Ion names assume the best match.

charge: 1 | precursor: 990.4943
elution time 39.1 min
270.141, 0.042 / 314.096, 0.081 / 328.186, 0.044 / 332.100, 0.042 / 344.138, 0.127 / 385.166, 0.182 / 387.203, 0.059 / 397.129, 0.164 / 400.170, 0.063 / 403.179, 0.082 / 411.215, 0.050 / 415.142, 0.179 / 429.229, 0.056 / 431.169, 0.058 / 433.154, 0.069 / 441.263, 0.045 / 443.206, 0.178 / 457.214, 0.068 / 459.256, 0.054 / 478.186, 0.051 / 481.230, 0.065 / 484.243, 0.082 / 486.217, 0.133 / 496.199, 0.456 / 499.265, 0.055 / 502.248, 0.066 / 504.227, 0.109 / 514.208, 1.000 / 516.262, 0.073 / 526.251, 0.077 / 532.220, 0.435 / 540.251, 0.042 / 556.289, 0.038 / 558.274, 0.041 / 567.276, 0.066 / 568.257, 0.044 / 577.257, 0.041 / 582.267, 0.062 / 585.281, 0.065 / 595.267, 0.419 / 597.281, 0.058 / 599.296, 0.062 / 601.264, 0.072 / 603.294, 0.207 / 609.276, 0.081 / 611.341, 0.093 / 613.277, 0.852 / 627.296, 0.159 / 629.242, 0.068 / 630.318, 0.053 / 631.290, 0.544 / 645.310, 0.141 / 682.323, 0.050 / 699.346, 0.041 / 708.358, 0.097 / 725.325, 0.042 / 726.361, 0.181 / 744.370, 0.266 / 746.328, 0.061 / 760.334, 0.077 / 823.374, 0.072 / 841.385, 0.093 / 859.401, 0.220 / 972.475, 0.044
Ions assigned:
mz,ion
314.096,EDS-H2O internal
328.186,VLD internal
332.100,EDS internal
344.138,b3
403.179,a4
429.229,TVLD internal
431.169,b4
433.154,EDST internal
441.263,y4-H2O
504.227,a5
514.208,b5-H2O
532.220,b5
603.294,a6
613.277,b6-H2O
631.290,b6
726.361,b7-H2O
744.370,b7
841.385,b8-H2O
859.401,b8
972.475,precursor-H2O
Proposed peptide: VEDSTVLDL
Certainty: 99%
Error: -4.7 ppm
Explained intensity: 52%
Backbone bonds with an ion: 6 of 8
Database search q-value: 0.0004
From protein: Focal adhesion kinase 1 (PTK2, Q05397)
Protein's organism: Homo sapiens
Measured neutral mass: 989.487 Da

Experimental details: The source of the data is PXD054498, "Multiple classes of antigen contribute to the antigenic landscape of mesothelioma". The sample was sourced from Homo sapiens. Was there a digestion step? No, the peptides were measured without protease treatment. Mass spectrometer: Bruker Daltonics timsTOF series.